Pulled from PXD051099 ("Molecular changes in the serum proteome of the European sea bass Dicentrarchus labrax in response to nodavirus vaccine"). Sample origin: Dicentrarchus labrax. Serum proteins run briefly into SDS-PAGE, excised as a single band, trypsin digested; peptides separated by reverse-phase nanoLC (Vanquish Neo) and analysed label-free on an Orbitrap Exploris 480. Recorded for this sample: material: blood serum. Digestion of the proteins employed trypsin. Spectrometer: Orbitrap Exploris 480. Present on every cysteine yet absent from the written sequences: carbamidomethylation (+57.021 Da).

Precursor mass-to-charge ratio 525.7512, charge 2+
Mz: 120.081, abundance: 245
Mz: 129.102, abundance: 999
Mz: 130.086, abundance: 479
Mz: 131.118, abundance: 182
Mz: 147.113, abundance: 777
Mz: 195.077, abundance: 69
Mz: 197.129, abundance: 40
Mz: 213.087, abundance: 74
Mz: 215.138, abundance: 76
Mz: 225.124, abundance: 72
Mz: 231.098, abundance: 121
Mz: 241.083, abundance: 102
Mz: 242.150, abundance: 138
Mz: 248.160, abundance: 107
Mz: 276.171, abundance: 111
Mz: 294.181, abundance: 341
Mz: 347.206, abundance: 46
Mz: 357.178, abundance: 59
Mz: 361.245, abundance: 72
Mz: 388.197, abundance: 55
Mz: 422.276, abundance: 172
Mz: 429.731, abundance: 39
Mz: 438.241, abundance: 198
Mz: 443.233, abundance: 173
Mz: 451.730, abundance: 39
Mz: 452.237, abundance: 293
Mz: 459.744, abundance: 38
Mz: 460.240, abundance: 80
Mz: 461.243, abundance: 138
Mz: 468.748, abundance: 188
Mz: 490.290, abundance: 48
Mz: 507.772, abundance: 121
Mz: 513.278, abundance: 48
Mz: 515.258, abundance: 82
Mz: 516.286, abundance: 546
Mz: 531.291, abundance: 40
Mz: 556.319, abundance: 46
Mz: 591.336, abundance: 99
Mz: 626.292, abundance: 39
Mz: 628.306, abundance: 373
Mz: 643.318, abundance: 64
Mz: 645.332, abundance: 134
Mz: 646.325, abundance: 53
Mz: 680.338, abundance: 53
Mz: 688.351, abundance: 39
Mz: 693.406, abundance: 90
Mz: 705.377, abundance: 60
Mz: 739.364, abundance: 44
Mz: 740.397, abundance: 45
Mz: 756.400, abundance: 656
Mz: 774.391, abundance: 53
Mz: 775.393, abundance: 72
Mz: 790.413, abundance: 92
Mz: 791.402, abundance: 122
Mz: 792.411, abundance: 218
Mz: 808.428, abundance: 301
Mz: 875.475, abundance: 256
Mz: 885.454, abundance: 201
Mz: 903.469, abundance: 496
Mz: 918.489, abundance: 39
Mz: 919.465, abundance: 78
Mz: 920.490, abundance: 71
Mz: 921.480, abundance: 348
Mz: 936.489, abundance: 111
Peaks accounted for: 129.102 = y1-H2O, 130.086 = y1-NH3, 147.113 = y1, 231.098 = a2, 241.083 = b2-H2O, 248.160 = y2, 361.245 = y3, 388.197 = y7-NH3++, 490.290 = y4, 591.336 = y5, 688.351 = y6-NH3, 705.377 = y6, 792.411 = y7
Interpretation: EESNTELTK
Confidence in the match: 99%
Chemical formula: C42H71N11O20; Calculated monoisotopic mass: 1049.4877 Da; Error: +0.2 ppm; Intensity explained: 30%; Cleavages seen: 7 of 8; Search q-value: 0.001; Source protein: B30.2/SPRY domain-containing protein (si:ch211-14a17.10, A0A8P4GA14); Organism: Dicentrarchus labrax; Observed mass: 1049.488 Da